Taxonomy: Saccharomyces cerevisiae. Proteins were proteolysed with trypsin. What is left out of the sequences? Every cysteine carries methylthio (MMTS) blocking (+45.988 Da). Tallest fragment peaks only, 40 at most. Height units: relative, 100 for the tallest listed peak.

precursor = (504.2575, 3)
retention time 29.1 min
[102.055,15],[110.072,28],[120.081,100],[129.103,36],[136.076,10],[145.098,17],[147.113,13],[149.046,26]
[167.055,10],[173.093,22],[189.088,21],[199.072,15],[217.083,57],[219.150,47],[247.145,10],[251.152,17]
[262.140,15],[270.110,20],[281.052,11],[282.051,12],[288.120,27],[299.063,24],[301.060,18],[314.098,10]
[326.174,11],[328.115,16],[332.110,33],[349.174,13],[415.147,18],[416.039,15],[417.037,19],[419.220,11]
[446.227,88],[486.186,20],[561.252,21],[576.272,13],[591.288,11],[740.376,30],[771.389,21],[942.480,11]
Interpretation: FVIHNEPIDPSDK
Estimated confidence: very high, 99%
Other contenders: none in contention
Molecular formula: C68H103N17O22
Calculated mass: 1509.7464 Da
Error: +2.9 ppm
Matched intensity: 55%
Bonds covered: 9 of 12
Source protein: Long-chain-fatty-acid--CoA ligase 4 (FAA4, P47912)
Neutral mass: 1509.751 Da
Order not fixed by the main ion series: F1-V2, H4-E6
Assigned peaks: 102.055 [immonium E], 110.072 [immonium H], 120.081 [immonium F], 129.103 [y1-H2O], 147.113 [y1], 219.150 [a2], 247.145 [b2], 251.152 [internal IH], 262.140 [y2], 326.174 [internal PID], 349.174 [y3], 415.147 [internal DPSD], 419.220 [b7 2+], 446.227 [y4], 561.252 [y5], 576.272 [y10 2+], 740.376 [b6], 771.389 [y7]